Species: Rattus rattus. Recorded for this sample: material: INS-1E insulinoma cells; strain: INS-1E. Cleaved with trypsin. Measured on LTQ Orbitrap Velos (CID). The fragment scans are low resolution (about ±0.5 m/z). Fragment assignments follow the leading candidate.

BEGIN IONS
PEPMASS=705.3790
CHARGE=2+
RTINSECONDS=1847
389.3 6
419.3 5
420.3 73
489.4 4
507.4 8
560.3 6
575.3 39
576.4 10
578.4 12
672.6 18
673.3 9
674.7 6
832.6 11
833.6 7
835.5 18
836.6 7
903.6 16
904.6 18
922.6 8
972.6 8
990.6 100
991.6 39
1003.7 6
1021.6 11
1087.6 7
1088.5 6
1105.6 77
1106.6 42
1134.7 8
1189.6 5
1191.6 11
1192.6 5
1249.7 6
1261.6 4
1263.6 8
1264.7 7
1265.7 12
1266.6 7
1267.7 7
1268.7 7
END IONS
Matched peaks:
| m/z | ion |
|---|---|
| 389.3 | y3+ |
| 575.3 | y5+ |
| 832.6 | y7+ |
| 903.6 | y8+ |
| 990.6 | y9+ |
| 420.3 | b1+ |
| 507.4 | b2+ |
| 578.4 | b3+ |
| 835.5 | b5+ |
| 922.6 | b6+ |
| 1021.6 | b7+ |
| 1134.7 | b8+ |
| 972.6 | y9-H2O+ |
| 489.4 | b2-H2O+ |
| 560.3 | b3-H2O+ |
| 904.6 | b6-H2O+ |
| 1003.7 | b7-H2O+ |
| 576.4 | y5+ M+1 |
| 833.6 | y7+ M+1 |
| 836.6 | b5+ M+1 |
| 991.6 | y9+ M+1 |
Match: [+304.2054]-DSAQESVITR
Estimated probability: 0.99
Theoretical neutral mass: 1408.7465 Da | Precursor mass error: -2.1 ppm | Neutral mass: 1408.743 Da | Order not fixed by the main ion series: Q4-E5, T9-R10